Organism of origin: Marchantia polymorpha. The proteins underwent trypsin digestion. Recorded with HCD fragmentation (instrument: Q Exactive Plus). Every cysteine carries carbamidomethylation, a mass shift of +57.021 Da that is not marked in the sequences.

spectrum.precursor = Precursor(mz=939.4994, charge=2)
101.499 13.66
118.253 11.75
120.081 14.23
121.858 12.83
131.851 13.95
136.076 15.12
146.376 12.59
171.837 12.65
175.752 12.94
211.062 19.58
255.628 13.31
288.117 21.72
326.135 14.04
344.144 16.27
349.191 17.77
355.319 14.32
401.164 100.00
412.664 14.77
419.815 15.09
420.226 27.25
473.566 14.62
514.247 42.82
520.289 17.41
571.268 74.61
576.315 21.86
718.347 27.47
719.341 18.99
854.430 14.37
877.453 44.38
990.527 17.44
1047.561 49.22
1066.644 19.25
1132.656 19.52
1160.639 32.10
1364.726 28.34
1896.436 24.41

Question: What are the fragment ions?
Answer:
y3 +MAK 349.191
y4 +A 420.226
y6 +GV 576.315
y9 +GIM 877.453
y11 +GL 1047.561
y12 +L 1160.639
y14 +GF 1364.726
b3 +[Acetyl]-ATE 344.144
b4 +G 401.164
b5 +L 514.247
b6 +G 571.268
b3-H2O 326.135
internal TEG 288.117
imm(F) 120.081

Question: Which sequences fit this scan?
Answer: [Acetyl]-ATEGLGFLGLGIMGVAMAK, probability 99%

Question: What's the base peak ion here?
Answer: The peak at m/z 401.164 belongs to b4, i.e. the first 4 residues (ATEG), charge 1+.

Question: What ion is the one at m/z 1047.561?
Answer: m/z: 1047.561 | Ion: y11 | Description: the last 11 residues (GLGIMGVAMAK), charge 1+

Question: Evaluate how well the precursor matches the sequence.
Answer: The theoretical value, m/z 939.4968, yields a relative error of +2.8 ppm.

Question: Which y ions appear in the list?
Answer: y3, y4, y6, y9, y11, y12 and y14.